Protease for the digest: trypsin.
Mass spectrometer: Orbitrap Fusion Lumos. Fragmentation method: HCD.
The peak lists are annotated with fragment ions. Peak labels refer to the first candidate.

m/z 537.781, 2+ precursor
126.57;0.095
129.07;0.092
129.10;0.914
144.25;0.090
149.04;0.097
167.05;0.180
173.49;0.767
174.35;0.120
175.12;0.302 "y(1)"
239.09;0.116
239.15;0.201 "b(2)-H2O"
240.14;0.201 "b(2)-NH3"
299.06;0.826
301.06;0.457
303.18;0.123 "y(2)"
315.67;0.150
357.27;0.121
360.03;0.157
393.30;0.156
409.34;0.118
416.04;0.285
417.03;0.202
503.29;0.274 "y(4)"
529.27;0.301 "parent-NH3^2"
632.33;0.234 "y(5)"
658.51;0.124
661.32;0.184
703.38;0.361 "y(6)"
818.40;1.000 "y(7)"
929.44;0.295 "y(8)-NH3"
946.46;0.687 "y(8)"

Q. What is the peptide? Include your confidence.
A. KQDAESLQR (0.99)

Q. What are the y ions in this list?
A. y1, y2, y4, y5, y6, y7 and y8.

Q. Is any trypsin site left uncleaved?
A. Missed sites: 1, after K1.